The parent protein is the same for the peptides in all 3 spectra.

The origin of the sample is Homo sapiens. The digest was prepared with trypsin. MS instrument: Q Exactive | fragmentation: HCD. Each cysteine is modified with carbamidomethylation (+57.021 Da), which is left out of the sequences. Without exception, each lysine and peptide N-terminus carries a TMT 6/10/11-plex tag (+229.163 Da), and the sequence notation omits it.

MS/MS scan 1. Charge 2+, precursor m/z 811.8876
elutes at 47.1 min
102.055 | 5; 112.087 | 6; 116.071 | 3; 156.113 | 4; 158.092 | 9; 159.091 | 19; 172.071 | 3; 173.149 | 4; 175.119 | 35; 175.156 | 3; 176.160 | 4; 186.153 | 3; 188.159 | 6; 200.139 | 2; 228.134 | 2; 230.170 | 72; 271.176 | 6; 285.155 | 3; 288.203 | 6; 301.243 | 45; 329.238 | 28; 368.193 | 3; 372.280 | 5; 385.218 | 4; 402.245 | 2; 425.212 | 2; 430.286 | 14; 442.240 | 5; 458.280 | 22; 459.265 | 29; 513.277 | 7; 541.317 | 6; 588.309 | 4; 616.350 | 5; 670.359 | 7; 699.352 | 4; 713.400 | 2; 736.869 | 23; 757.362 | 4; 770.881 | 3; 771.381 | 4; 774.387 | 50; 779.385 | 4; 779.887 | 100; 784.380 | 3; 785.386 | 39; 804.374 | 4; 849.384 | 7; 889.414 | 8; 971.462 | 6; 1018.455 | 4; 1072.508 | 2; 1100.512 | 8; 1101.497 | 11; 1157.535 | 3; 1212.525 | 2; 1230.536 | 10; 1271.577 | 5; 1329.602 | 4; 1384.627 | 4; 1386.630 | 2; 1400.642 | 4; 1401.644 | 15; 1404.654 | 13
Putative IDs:
* VEM[+15.9949]EDWEGNLR: firm
Marked peaks:
102.055 | 5 <imm(E)>; 112.087 | 6 <imm(R-NH3)>; 116.071 | 3 <?>; 156.113 | 4 <?>; 158.092 | 9 <y1-NH3>; 159.091 | 19 <imm(W)>; 172.071 | 3 <internal GN>; 173.149 | 4 <?>; 175.119 | 35 <y1>; 175.156 | 3 <?>; 176.160 | 4 <?>; 186.153 | 3 <?>; 188.159 | 6 <?>; 200.139 | 2 <internal NL-CO>; 228.134 | 2 <internal NL>; 230.170 | 72 <intact tag>; 271.176 | 6 <y2-NH3>; 285.155 | 3 <internal GNL>; 288.203 | 6 <y2>; 301.243 | 45 <a1>; 329.238 | 28 <b1>; 368.193 | 3 <?>; 372.280 | 5 <?>; 385.218 | 4 <y3-NH3>; 402.245 | 2 <y3>; 425.212 | 2 <?>; 430.286 | 14 <a2>; 442.240 | 5 <y4-NH3>; 458.280 | 22 <b2>; 459.265 | 29 <y4>; 513.277 | 7 <?>; 541.317 | 6 <b3-CH4SO>; 588.309 | 4 <y5>; 616.350 | 5 <?>; 670.359 | 7 <b4-CH4SO>; 699.352 | 4 <?>; 713.400 | 2 <?>; 736.869 | 23 <?>; 757.362 | 4 <y6-NH3>; 770.881 | 3 <?>; 771.381 | 4 <?>; 774.387 | 50 <y6>; 779.385 | 4 <?>; 779.887 | 100 <parent-CH4SO++>; 784.380 | 3 <?>; 785.386 | 39 <b5-CH4SO>; 804.374 | 4 <?>; 849.384 | 7 <b5>; 889.414 | 8 <y7>; 971.462 | 6 <b6-CH4SO>; 1018.455 | 4 <y8>; 1072.508 | 2 <?>; 1100.512 | 8 <b7-CH4SO>; 1101.497 | 11 <y9-CH4SO>; 1157.535 | 3 <b8-CH4SO>; 1212.525 | 2 <?>; 1230.536 | 10 <y10-CH4SO>; 1271.577 | 5 <b9-CH4SO>; 1329.602 | 4 <?>; 1384.627 | 4 <?>; 1386.630 | 2 <?>; 1400.642 | 4 <?>; 1401.644 | 15 <?>; 1404.654 | 13 <?>

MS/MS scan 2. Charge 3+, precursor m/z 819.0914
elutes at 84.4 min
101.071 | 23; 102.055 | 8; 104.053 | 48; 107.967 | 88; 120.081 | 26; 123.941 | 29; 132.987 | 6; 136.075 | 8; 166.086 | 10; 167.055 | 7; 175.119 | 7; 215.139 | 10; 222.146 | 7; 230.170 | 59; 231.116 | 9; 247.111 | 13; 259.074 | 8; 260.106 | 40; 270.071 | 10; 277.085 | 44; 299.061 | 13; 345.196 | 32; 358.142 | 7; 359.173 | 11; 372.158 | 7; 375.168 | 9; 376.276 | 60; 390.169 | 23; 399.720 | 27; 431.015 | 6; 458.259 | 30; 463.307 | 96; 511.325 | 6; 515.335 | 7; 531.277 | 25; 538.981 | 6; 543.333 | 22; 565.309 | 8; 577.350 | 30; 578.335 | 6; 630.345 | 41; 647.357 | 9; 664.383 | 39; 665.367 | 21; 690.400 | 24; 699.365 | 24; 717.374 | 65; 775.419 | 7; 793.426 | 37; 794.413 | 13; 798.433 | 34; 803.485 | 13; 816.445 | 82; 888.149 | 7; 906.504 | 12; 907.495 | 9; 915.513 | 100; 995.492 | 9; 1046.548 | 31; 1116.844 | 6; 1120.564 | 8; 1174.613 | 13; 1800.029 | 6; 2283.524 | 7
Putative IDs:
* DWVSVVMQVM[+15.9949]ELESNSK: firm
Marked peaks:
101.071 | 23 <imm(Q)>; 102.055 | 8 <imm(E)>; 104.053 | 48 <imm(M)>; 107.967 | 88 <?>; 120.081 | 26 <?>; 123.941 | 29 <?>; 132.987 | 6 <?>; 136.075 | 8 <?>; 166.086 | 10 <?>; 167.055 | 7 <?>; 175.119 | 7 <?>; 215.139 | 10 <?>; 222.146 | 7 <?>; 230.170 | 59 <intact tag>; 231.116 | 9 <internal VM>; 247.111 | 13 <internal VM[+15.9949]>; 259.074 | 8 <internal M[+15.9949]E-H2O>; 260.106 | 40 <internal MQ>; 270.071 | 10 <?>; 277.085 | 44 <internal M[+15.9949]E>; 299.061 | 13 <?>; 345.196 | 32 <b1>; 358.142 | 7 <?>; 359.173 | 11 <internal VMQ>; 372.158 | 7 <internal M[+15.9949]EL-H2O>; 375.168 | 9 <internal QVM[+15.9949]>; 376.276 | 60 <y1>; 390.169 | 23 <internal M[+15.9949]EL>; 399.720 | 27 <?>; 431.015 | 6 <?>; 458.259 | 30 <?>; 463.307 | 96 <y2>; 511.325 | 6 <?>; 515.335 | 7 <?>; 531.277 | 25 <b2>; 538.981 | 6 <?>; 543.333 | 22 <?>; 565.309 | 8 <?>; 577.350 | 30 <y3>; 578.335 | 6 <?>; 630.345 | 41 <b3>; 647.357 | 9 <y4-NH3>; 664.383 | 39 <y4>; 665.367 | 21 <?>; 690.400 | 24 <?>; 699.365 | 24 <b4-H2O>; 717.374 | 65 <b4>; 775.419 | 7 <y5-H2O>; 793.426 | 37 <y5>; 794.413 | 13 <?>; 798.433 | 34 <b5-H2O>; 803.485 | 13 <?>; 816.445 | 82 <b5>; 888.149 | 7 <?>; 906.504 | 12 <y6>; 907.495 | 9 <?>; 915.513 | 100 <b6>; 995.492 | 9 <?>; 1046.548 | 31 <b7>; 1116.844 | 6 <?>; 1120.564 | 8 <?>; 1174.613 | 13 <b8>; 1800.029 | 6 <?>; 2283.524 | 7 <?>

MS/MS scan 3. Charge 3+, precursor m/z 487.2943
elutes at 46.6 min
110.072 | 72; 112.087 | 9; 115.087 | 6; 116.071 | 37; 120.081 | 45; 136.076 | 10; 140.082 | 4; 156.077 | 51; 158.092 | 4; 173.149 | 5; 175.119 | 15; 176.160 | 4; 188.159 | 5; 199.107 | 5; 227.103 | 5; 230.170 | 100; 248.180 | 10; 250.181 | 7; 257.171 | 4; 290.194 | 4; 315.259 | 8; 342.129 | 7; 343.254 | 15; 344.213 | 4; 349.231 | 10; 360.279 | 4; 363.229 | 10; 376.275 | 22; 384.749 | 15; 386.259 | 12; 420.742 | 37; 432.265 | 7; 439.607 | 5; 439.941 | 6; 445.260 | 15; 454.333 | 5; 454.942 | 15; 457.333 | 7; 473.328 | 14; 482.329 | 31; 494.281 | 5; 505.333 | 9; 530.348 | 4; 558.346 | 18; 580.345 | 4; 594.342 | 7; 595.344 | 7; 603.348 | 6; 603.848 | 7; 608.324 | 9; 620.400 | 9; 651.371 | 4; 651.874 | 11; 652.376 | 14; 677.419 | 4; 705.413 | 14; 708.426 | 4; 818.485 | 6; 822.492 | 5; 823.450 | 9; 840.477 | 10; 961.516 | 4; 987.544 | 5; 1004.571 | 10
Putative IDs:
* IRPEDFKP: firm
Marked peaks:
110.072 | 72 <?>; 112.087 | 9 <imm(R-NH3)>; 115.087 | 6 <?>; 116.071 | 37 <y1>; 120.081 | 45 <imm(F)>; 136.076 | 10 <?>; 140.082 | 4 <?>; 156.077 | 51 <?>; 158.092 | 4 <?>; 173.149 | 5 <?>; 175.119 | 15 <?>; 176.160 | 4 <?>; 188.159 | 5 <?>; 199.107 | 5 <?>; 227.103 | 5 <?>; 230.170 | 100 <intact tag>; 248.180 | 10 <?>; 250.181 | 7 <b2++>; 257.171 | 4 <?>; 290.194 | 4 <b3-NH3++>; 315.259 | 8 <a1>; 342.129 | 7 <internal PED>; 343.254 | 15 <b1>; 344.213 | 4 <?>; 349.231 | 10 <?>; 360.279 | 4 <?>; 363.229 | 10 <b4++>; 376.275 | 22 <?>; 384.749 | 15 <?>; 386.259 | 12 <?>; 420.742 | 37 <b5++>; 432.265 | 7 <?>; 439.607 | 5 <?>; 439.941 | 6 <?>; 445.260 | 15 <?>; 454.333 | 5 <?>; 454.942 | 15 <?>; 457.333 | 7 <?>; 473.328 | 14 <y2>; 482.329 | 31 <b2-NH3>; 494.281 | 5 <b6++>; 505.333 | 9 <?>; 530.348 | 4 <?>; 558.346 | 18 <?>; 580.345 | 4 <?>; 594.342 | 7 <?>; 595.344 | 7 <?>; 603.348 | 6 <?>; 603.848 | 7 <?>; 608.324 | 9 <?>; 620.400 | 9 <y3>; 651.371 | 4 <?>; 651.874 | 11 <?>; 652.376 | 14 <?>; 677.419 | 4 <?>; 705.413 | 14 <?>; 708.426 | 4 <b4-NH3>; 818.485 | 6 <?>; 822.492 | 5 <?>; 823.450 | 9 <b5-NH3>; 840.477 | 10 <b5>; 961.516 | 4 <y6>; 987.544 | 5 <b6>; 1004.571 | 10 <?>

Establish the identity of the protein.
Angiopoietin-related protein 7 (ANGPTL7, O43827).

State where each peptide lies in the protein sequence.
DWVSVVMQVMELESNSK (73-89), VEMEDWEGNLR (221-231), IRPEDFKP (339-346).

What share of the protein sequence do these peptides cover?
10% (36 of 346 residues).